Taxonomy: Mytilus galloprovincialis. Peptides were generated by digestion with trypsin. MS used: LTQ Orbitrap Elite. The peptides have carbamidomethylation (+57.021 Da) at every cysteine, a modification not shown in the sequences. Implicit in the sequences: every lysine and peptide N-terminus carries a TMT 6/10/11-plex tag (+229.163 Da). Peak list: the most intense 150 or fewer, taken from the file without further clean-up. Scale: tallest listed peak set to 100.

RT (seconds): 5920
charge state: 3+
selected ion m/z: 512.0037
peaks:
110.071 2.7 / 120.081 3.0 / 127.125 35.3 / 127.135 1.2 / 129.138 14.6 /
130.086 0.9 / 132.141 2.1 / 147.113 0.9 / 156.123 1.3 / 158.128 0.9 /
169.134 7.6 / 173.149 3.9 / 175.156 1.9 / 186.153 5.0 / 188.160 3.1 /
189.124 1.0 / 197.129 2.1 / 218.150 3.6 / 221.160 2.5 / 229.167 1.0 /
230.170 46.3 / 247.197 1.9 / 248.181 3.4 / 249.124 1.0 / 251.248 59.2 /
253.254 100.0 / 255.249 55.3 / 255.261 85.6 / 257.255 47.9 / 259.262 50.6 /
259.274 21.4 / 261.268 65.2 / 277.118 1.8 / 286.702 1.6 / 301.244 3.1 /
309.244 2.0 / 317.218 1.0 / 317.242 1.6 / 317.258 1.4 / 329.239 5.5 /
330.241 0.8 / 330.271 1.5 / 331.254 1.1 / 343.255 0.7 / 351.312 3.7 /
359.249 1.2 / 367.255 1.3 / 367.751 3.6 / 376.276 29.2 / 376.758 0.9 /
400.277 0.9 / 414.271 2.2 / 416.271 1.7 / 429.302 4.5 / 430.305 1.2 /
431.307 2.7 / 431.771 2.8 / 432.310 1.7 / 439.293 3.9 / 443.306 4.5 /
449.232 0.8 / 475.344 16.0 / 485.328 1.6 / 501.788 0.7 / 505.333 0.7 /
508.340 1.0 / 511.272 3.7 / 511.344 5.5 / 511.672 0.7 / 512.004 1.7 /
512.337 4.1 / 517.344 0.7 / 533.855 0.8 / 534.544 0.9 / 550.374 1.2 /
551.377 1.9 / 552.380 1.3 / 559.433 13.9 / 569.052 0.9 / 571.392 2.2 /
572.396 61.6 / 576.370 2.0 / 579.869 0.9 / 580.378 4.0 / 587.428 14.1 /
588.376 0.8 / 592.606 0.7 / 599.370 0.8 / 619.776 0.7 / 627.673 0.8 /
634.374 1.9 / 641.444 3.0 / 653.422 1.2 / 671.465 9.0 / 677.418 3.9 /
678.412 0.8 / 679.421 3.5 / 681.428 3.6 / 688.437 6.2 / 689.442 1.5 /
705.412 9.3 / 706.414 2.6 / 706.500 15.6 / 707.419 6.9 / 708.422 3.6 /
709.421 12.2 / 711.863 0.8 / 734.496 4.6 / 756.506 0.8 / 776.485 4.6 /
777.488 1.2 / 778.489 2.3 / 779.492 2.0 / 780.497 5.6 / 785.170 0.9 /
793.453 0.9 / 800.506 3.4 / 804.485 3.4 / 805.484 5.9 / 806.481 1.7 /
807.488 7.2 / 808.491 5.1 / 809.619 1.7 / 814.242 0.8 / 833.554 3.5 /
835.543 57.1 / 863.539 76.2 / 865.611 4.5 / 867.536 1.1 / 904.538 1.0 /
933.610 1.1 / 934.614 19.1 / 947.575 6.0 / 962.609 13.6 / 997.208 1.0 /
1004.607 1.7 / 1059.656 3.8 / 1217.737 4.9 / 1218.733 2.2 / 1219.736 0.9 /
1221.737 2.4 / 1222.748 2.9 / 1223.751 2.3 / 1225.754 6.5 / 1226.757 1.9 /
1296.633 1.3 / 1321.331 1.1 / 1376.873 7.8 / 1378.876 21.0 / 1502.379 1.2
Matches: {"KFEVPVK": "very high, 99%"}
Molecular formula: C65[13C]12H127N12[15N]3O16 | Calculated monoisotopic mass: 1532.9899 Da | Mass error: -0.4 ppm | Matched intensity: 36% | Backbone bonds with an ion: 6 of 6 | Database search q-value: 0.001 | Species: Mytilus galloprovincialis
Fragment matches:
120.081 → imm(F)
127.125 → reporter
127.135 → reporter
129.138 → reporter
230.170 → intact tag
286.702 → y3^2
359.249 → y1-NH3
367.751 → b2^2
376.276 → y1
475.344 → y2
512.004 → prec^3
559.433 → a1
572.396 → y3
579.869 → b6^2
587.428 → b1
671.465 → y4
706.500 → a2
734.496 → b2
800.506 → y5
835.543 → a3
863.539 → b3
934.614 → a4
947.575 → y6
962.609 → b4
1059.656 → b5